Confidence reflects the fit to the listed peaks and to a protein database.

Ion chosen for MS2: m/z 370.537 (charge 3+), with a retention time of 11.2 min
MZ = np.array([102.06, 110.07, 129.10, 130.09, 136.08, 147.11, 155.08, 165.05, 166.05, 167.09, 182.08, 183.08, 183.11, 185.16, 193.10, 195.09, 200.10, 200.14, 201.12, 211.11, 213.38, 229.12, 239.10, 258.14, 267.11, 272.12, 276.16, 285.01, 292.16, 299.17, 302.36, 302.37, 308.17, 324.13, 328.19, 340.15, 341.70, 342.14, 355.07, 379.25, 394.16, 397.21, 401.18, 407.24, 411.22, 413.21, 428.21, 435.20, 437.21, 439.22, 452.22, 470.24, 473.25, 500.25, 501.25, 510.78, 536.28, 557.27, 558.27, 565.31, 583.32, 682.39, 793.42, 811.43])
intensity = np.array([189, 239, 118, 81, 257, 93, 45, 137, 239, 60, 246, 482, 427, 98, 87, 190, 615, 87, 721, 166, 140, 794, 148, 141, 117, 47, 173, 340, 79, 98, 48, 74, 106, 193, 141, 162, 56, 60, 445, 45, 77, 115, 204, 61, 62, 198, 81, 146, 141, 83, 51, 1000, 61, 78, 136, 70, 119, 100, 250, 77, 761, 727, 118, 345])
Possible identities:
1) AQVEVIGHEK, probability 0.50
2) AQVEVLGHEK, probability 0.50
Peak annotations under the best match:
| m/z | ion |
|---|---|
| 147.11 | y1 |
| 276.16 | y2 |
| 413.21 | y3 |
| 470.24 | y4 |
| 583.32 | y5 |
| 292.16 | y5++ |
| 682.39 | y6 |
| 341.70 | y6++ |
| 811.43 | y7 |
| 200.10 | b2 |
| 299.17 | b3 |
| 428.21 | b4 |
| 129.10 | y1-H2O |
| 130.09 | y1-NH3 |
| 258.14 | y2-H2O |
| 452.22 | y4-H2O |
| 565.31 | y5-H2O |
| 793.42 | y7-H2O |
| 397.21 | y7-H2O++ |
| 510.78 | y9-H2O++ |
| 183.08 | b2-NH3 |
| 167.09 | internal GH-CO |
| 195.09 | internal GH |
| 201.12 | internal VE-CO |
| 211.11 | internal VE-H2O |
| 229.12 | internal VE |
| 267.11 | internal HE |
| 308.17 | internal IGH |
| 324.13 | internal GHE |
| 328.19 | internal VEV |
| 407.24 | internal VIGH |
| 437.21 | internal IGHE |
| 102.06 | imm. E |
| 110.07 | imm. H |

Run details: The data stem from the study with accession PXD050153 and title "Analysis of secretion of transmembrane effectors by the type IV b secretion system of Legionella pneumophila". The sample analysed here came from Legionella pneumophila. The protease here was trypsin. Instrument: Q Exactive, HCD.